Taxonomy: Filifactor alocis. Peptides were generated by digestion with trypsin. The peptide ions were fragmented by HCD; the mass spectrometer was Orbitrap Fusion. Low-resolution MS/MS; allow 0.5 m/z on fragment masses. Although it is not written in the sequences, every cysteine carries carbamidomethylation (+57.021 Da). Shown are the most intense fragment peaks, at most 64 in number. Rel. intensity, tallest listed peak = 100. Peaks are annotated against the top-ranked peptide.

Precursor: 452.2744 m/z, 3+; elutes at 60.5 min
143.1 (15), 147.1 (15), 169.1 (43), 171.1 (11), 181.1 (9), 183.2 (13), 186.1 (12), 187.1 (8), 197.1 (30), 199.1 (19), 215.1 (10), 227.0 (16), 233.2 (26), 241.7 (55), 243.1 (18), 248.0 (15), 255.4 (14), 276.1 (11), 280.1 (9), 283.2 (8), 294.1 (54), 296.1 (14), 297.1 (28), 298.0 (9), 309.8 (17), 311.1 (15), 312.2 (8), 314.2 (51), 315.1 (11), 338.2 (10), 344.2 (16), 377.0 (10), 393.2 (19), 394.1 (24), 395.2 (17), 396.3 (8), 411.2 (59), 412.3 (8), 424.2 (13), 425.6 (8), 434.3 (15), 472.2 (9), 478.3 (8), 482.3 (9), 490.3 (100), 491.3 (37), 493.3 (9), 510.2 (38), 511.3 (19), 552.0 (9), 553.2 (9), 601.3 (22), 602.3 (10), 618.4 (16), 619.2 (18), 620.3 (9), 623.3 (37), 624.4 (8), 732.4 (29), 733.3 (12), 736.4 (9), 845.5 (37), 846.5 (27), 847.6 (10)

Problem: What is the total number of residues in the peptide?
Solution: 12 residues in total.

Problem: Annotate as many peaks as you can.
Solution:
m/z 147.1: y1 +K
m/z 294.1: y2 +F
m/z 393.2: y3 +V
m/z 197.1: y3^2
m/z 490.3: y4 +P
m/z 619.2: y5 +E
m/z 732.4: y6 +L
m/z 845.5: y7 +L
m/z 314.2: b3 +KAN
m/z 411.2: b4 +P
m/z 510.2: b5 +V
m/z 623.3: b6 +L
m/z 736.4: b7 +L
m/z 276.1: y2-H2O
m/z 472.2: y4-H2O
m/z 601.3: y5-H2O
m/z 296.1: b3-H2O
m/z 297.1: b3-NH3
m/z 394.1: b4-NH3
m/z 493.3: b5-NH3
m/z 482.3: a5 or b9^2
m/z 412.3: b4 M+1
m/z 491.3: y4 M+1
m/z 620.3: y5 M+1
m/z 624.4: b6 M+1
m/z 733.3: y6 M+1

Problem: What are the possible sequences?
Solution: KANPVLLEPVFK
Estimated confidence: firm, 99%

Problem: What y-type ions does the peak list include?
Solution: y1, y2, y3, y4, y5, y6 and y7.

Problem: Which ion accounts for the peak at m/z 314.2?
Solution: m/z: 314.2 | Ion: b3 | Description: the first 3 residues (KAN), charge 1+